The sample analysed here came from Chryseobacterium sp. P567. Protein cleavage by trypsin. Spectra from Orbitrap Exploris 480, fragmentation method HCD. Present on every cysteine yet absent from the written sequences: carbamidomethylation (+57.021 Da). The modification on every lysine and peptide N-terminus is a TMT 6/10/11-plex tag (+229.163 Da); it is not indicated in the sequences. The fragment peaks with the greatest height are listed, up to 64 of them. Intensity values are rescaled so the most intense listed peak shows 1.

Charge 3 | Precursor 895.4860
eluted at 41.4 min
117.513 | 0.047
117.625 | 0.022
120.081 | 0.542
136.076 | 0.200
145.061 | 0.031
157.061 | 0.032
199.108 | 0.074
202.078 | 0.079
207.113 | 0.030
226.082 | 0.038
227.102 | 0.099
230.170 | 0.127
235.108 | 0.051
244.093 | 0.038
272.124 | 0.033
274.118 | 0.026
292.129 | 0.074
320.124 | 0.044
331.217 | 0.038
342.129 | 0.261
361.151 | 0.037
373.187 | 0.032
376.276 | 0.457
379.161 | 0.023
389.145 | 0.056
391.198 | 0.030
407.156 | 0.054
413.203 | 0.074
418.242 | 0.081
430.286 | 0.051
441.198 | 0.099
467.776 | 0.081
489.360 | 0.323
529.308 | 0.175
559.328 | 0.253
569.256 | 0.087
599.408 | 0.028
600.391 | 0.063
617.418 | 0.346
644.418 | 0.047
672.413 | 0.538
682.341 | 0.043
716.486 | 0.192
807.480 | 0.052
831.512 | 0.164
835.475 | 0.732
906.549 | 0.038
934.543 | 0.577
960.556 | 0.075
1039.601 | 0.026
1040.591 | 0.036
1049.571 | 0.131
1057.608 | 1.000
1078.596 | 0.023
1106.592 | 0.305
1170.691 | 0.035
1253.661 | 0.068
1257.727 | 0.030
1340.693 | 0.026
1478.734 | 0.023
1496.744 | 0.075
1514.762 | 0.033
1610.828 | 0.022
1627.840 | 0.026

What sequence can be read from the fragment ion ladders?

The precursor has m/z 895.4860 and charge 3+, which gives a neutral mass of 2683.436 Da.

The y-ion series, read from the C-terminus, with a start of 19.018 (water plus a proton):
y1 376.276: +357.258 = K(+229.16)
y2 489.360: +113.084 = L/I
y3 617.418: +128.058 = Q
y4 716.486: +99.068 = V
y5 831.512: +115.026 = D
y6 960.556: +129.044 = E
y7 1057.608: +97.052 = P
y8 1170.691: +113.083 = L/I
y9 1257.727: +87.036 = S
Remaining mass between the last y ion and MH+: 1426.72 = an unresolved gap

From a start of one proton (1.007), the b ions read from the N-terminal end:
b1 331.217: +330.210 = T with the terminal +229.16
b2 430.286: +99.069 = V
b3 559.328: +129.042 = E
b4 672.413: +113.085 = L/I
b5 835.475: +163.062 = Y
b6 934.543: +99.068 = V
b7 1049.571: +115.028 = a mass that would fit D
b8 1106.592: +57.021 = G
b9 1253.661: +147.069 = F
b10 1340.693: +87.032 = S
b12 1514.762: +174.069 = a mass that would fit S + S
b13 1627.840: +113.078 = L/I

Given the precursor mass, the b ion at 1340.693 and the y ion at 1257.727 break bonds that are 87.03 apart: S

That gives TVELYV<gap 115.028>GFSSSLPEDVQLK; these steps do not settle the rest. I and L are not distinguished.

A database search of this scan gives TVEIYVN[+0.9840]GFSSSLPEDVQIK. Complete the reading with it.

- N[+0.9840]: calculated 115.027, observed 115.028
The whole peptide comes to 2683.436 Da, against 2683.436 measured.

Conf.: high
Labelled peaks: Imm-F at 120.08, Imm-Y at 136.08, int. PE-CO at 199.11, int. FS-CO at 207.11, int. PE at 227.10, tag ion at 230.17, int. FS at 235.11, int. VN[+0.9840]G at 272.12, int. GFS-H2O at 274.12, int. GFS at 292.13, int. N[+0.9840]GF at 320.12, b_1 at 331.22, int. PED at 342.13, y_1 at 376.28, int. GFSS at 379.16, int. N[+0.9840]GFS at 407.16, b_2 at 430.29, int. PEDV at 441.20, y_2 at 489.36, y_7^2 at 529.31, b_3 at 559.33, int. PEDVQ at 569.26, y_3-H2O at 599.41, y_3-NH3 at 600.39, y_3 at 617.42, a_4 at 644.42, b_4 at 672.41, int. PEDVQI at 682.34, y_4 at 716.49, a_5 at 807.48, y_5 at 831.51, b_5 at 835.48, a_6 at 906.55, b_6 at 934.54, y_6 at 960.56, y_7-H2O at 1039.60, y_7-NH3 at 1040.59, b_7 at 1049.57, y_7 at 1057.61, a_8 at 1078.60, b_8 at 1106.59, y_8 at 1170.69, b_9 at 1253.66, y_9 at 1257.73, b_10 at 1340.69, b_12-H2O at 1496.74, b_12 at 1514.76, b_13-NH3 at 1610.83, b_13 at 1627.84